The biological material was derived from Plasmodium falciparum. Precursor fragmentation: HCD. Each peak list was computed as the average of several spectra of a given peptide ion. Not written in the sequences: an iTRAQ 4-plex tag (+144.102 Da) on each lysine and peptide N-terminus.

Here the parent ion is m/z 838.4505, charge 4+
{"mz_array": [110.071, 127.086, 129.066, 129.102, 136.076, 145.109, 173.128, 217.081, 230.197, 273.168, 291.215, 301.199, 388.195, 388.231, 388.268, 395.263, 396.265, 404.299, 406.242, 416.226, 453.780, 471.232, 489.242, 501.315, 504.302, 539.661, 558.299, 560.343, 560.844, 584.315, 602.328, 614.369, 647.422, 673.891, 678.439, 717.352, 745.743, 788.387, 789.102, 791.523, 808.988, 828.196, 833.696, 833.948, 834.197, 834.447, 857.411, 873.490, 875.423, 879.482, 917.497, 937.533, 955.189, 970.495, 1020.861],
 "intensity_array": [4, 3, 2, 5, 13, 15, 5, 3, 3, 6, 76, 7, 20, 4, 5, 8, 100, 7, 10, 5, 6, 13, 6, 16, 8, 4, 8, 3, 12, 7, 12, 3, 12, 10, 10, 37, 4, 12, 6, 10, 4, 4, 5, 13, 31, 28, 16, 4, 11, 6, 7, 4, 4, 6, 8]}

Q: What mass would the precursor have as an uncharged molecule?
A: It is 3349.773 Da, since (m/z − 1.00728) × 4 gives that value.

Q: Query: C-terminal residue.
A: That is lysine (K).

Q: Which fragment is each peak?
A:
mz,ion
291.215,y1 +K
406.242,y2 +D
678.439,y3 +K
791.523,y4 +L
396.265,y4++
453.780,y5++ +D
504.302,y6++ +T
560.844,y7++ +I
673.891,y9++ +PE
745.743,y16+++
273.168,b1 +Q
388.195,b2 +D
489.242,b3 +T
602.328,b4 +L
717.352,b5 +D
788.387,b6 +A
875.423,b7 +S
1020.861,b24+++
388.231,y2-H2O
471.232,b3-H2O
584.315,b4-H2O
857.411,b7-H2O
970.495,b8-H2O
833.948,precursor-H2O++++
834.197,precursor-NH3++++
217.081,int. DT
501.315,int. DLK
145.109,tag ion
834.447,precursor-NH3++++ 13C

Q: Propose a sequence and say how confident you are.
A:
* QDTLDASLQSFQQERLPEITDLKDK 99%

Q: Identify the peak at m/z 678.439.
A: m/z 678.439 is identified as y3, representing the last 3 residues (KDK), charge 1+.

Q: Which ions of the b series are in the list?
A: b1, b2, b3, b4, b5, b6, b7 and b24.

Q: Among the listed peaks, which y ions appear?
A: y1, y2, y3, y4, y5, y6, y7, y9 and y16.